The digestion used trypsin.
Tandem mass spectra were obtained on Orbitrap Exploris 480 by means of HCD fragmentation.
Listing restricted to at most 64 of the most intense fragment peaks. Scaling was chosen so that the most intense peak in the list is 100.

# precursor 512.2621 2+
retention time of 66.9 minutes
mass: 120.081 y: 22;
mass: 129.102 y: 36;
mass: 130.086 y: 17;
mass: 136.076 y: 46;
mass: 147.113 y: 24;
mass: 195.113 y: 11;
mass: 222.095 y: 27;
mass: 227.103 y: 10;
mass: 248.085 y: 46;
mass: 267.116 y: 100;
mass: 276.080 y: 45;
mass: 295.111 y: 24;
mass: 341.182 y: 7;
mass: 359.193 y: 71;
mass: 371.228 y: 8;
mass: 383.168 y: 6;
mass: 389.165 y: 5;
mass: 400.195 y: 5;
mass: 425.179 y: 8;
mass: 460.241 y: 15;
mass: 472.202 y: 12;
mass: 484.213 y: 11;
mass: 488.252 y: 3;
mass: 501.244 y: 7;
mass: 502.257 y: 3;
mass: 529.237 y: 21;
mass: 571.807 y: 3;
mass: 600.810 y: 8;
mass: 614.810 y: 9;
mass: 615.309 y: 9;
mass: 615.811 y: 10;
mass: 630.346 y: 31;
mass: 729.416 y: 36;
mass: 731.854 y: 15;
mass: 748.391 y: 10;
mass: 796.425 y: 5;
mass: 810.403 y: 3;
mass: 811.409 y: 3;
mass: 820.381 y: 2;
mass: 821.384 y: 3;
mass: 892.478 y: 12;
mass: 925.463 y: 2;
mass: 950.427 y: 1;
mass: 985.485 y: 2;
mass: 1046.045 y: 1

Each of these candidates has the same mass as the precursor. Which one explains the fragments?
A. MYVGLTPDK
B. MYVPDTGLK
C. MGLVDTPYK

Selected: A, MYVGLTPDK.

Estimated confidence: very high, 99%
Peak identities: 267.116 is a2+; 359.193 is y3+; 136.076 is imm. Y; 129.102 is y1-H2O+; 729.416 is y7+; 630.346 is y6+; 295.111 is b2+; 147.113 is y1+; 130.086 is y1-NH3+; 460.241 is y4+; 892.478 is y8+; 371.228 is int(VGLT); 341.182 is y3-H2O+